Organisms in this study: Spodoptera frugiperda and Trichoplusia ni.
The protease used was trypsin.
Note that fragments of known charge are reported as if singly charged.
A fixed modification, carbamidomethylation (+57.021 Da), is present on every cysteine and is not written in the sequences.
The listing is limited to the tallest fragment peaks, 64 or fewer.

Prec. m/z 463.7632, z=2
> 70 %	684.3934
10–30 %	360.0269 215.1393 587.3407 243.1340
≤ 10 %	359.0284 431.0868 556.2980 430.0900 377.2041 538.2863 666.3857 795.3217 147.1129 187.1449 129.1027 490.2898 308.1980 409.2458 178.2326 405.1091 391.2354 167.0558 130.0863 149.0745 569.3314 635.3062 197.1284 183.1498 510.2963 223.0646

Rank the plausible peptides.
LEPPITEK
Conf.: confident

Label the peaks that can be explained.
129.1027 = y1-H2O | 130.0863 = y1-NH3 | 147.1129 = y1 | 215.1393 = a2 | 243.1340 = b2 | 308.1980 = internal-PPI | 377.2041 = y3 | 409.2458 = internal-PPIT | 490.2898 = y4 | 538.2863 = internal-PPITE | 569.3314 = y5-H2O | 587.3407 = y5 | 666.3857 = y6-H2O | 684.3934 = y6